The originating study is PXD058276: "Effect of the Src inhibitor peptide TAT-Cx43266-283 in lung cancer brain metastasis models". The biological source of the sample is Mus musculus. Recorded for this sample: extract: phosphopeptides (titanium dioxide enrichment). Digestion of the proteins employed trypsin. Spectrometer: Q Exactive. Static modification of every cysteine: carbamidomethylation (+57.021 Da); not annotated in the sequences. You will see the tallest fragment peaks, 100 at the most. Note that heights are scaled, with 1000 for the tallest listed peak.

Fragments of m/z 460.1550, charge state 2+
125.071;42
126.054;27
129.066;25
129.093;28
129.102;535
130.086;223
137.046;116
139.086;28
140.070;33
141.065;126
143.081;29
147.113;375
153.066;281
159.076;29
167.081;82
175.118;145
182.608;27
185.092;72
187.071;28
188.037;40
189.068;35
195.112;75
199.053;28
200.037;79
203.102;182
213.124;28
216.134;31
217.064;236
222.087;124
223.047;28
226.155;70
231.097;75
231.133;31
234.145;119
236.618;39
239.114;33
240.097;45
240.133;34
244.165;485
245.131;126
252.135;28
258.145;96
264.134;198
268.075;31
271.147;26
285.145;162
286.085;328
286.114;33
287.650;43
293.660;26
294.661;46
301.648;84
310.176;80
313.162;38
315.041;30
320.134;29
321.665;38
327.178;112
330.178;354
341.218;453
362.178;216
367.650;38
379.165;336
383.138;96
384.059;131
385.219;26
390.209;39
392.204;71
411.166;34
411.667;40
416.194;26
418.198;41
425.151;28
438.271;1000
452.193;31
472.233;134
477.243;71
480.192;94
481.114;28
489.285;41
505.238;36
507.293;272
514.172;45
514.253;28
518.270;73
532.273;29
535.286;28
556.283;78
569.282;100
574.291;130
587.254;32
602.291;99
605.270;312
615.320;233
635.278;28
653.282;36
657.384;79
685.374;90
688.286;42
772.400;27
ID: S[Phospho]M[Oxidation]S[Phospho]PPPK
Match confidence: 0.99
Lower-ranked matches: none
Calculated monoisotopic mass: 918.2959 Da
Mass error: -0.5 ppm
Share of listed intensity explained: 40%
Bond coverage: 5 of 6
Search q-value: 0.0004
Protein: Serine/arginine-rich splicing factor 6 (Srsf6, Q3TWW8)
Protein positions: 314-320
Precursor neutral mass: 918.295 Da
Stretches of unproven order: S1-M2
Labelled peaks: {"147.11": "y1+", "244.17": "y2+", "341.22": "y3+", "438.27": "y4+", "605.27": "y5+", "315.04": "b2+", "129.10": "y1-H2O+", "130.09": "y1-NH3+", "226.16": "y2-H2O+", "507.29": "y5-H3PO4+", "587.25": "y5-H2O+", "367.65": "y6-H2O++", "217.06": "b2-H3PO4+", "384.06": "b3-H3PO4+", "481.11": "b4-H3PO4+", "411.17": "prec-H3PO4++"}